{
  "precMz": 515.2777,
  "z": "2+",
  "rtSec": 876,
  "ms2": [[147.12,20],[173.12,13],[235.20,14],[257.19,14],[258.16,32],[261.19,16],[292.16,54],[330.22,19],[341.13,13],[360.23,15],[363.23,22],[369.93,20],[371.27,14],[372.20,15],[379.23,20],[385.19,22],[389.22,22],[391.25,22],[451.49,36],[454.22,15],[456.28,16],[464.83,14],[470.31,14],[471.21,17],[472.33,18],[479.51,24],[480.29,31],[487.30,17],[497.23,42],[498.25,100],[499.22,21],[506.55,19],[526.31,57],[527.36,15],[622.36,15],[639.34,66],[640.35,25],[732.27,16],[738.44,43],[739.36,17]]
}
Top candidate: AGYVLHQNK
Confidence: 99%
PTMs: none; Calculated monoisotopic mass: 1028.5403 Da; Mass error: +0.5 ppm; Matched intensity: 50%; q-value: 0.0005
Peak assignments: 147.12 -> y1, 261.19 -> y2, 389.22 -> y3, 526.31 -> y4, 639.34 -> y5, 738.44 -> y6, 369.93 -> y6++, 451.49 -> y7++, 292.16 -> b3, 391.25 -> b4, 371.27 -> y3-H2O, 372.20 -> y3-NH3, 622.36 -> y5-NH3, 363.23 -> a4, 506.55 -> precursor-H2O++, 527.36 -> y4 isotope, 640.35 -> y5 isotope, 739.36 -> y6 isotope

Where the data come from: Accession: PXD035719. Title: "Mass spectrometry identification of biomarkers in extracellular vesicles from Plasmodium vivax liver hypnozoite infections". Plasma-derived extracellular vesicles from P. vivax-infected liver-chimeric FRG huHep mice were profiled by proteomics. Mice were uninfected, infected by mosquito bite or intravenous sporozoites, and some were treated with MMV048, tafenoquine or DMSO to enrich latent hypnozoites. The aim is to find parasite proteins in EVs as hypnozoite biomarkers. The peptides come from proteins digested with trypsin. Data were collected with HCD fragmentation on Orbitrap Fusion Lumos. Fragments were measured at unit resolution, so match them within 0.5 m/z.